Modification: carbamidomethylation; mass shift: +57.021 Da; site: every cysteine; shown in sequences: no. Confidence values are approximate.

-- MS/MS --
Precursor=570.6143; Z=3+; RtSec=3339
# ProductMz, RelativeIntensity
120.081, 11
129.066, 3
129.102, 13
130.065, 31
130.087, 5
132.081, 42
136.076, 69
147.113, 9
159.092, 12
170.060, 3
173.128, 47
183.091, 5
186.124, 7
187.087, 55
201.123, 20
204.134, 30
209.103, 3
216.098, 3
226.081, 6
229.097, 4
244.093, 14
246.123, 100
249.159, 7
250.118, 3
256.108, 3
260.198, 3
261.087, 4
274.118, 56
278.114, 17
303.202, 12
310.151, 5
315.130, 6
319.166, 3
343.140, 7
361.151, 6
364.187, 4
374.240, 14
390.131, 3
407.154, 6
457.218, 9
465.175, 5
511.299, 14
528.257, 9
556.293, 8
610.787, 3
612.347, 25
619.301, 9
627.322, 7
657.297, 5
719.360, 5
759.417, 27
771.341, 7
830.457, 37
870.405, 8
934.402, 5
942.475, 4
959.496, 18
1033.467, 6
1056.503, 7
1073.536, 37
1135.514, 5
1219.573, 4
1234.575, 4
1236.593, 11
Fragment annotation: 147.11: y1+ +K, 204.13: y2+ +G, 303.20: y3+ +V, 374.24: y4+ +A, 511.30: y5+ +H, 612.35: y6+ +T, 759.42: y7+ +F, 830.46: y8+ +A, 959.50: y9+ +E, 1073.54: y10+ +N, 1236.59: y11+ +Y, 274.12: b2+ +SW, 361.15: b3+ +S, 129.10: y1-H2O+, 130.09: y1-NH3+, 186.12: y2-H2O+, 942.48: y9-NH3+, 1056.50: y10-NH3+, 1219.57: y11-NH3+, 256.11: b2-H2O+, 343.14: b3-H2O+, 934.40: b8-NH3+, 246.12: a2+, 173.13: int. SL-CO, 201.12: int. SL, 209.10: int. HA, 216.10: int. NE-CO, 226.08: int. NE-H2O, 244.09: int. NE, 250.12: int. YN-CO, 278.11: int. YN, 310.15: int. THA, 315.13: int. NEA, 364.19: int. SLY, 407.15: int. YNE, 457.22: int. AFTH, 120.08: Imm-F, 136.08: Imm-Y, 159.09: Imm-W
Proposed peptide: SWSLYNEAFTHAVGK
Confidence: near certain
Other possibilities: none
Modifications: none
Precursor mass error: +0.1 ppm
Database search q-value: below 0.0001
Protein's organism: Sordaria macrospora
Precursor neutral mass: 1708.821 Da

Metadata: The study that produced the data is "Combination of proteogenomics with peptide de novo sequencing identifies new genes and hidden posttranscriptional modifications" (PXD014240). In terms of species, the sample is from Sordaria macrospora. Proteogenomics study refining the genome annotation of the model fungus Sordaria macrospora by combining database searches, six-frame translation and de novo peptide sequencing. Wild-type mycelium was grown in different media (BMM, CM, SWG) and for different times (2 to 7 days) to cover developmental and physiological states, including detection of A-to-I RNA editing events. The sample: strain: R19027 (wild type); genotype: wild type; genome: PRJNA391581; material: mycelium; time: 7 days; medium: BMM liquid medium; method: trypsin digestion, pH 8. Enzymatic digestion was performed using trypsin.